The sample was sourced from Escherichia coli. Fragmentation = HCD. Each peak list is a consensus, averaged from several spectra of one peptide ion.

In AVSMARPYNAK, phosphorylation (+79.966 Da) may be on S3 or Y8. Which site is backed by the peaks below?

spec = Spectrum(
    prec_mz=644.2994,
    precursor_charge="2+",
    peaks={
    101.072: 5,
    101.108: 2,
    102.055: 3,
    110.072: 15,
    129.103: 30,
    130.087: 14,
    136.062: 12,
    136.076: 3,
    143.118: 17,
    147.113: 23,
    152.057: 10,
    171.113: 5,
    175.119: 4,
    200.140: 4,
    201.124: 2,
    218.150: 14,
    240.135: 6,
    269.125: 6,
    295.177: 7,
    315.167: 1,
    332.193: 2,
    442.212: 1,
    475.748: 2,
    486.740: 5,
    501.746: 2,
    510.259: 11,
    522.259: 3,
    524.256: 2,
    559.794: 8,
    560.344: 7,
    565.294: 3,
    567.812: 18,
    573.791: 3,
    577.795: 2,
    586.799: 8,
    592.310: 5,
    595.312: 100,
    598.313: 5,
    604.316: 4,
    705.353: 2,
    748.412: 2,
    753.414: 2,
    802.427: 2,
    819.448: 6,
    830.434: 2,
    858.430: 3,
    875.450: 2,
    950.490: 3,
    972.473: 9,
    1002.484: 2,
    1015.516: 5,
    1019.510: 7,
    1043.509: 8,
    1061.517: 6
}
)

The peptide is AVS[Phospho]MARPYNAK; the site is S3. There is a fit between y5 at 592.310, y7 at 819.448 and y8 at 950.490 and S3, and none between y5 at 592.310, y7 at 819.448 and y8 at 950.490 and Y8.

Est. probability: 0.99
Ions assigned: 101.108 (imm(K)), 129.103 (y1-H2O), 130.087 (y1-NH3), 136.076 (imm(Y)), 143.118 (a2), 147.113 (y1), 171.113 (b2), 200.140 (y2-H2O), 201.124 (y2-NH3), 218.150 (y2), 240.135 (b3-H3PO4), 315.167 (y3-NH3), 332.193 (y3), 442.212 (b5-H3PO4), 475.748 (y8(2+)), 486.740 (b9-H3PO4(2+)), 510.259 (y9-H3PO4(2+)), 522.259 (b10-H3PO4(2+)), 559.794 (y10-H3PO4(2+)), 592.310 (y5), 595.312 (prec-H3PO4(2+)), 598.313 (b6-H3PO4), 748.412 (y6), 802.427 (y7-NH3), 819.448 (y7), 858.430 (b8-H3PO4), 950.490 (y8), 972.473 (b9-H3PO4), 1019.510 (y9-H3PO4), 1043.509 (b10-H3PO4)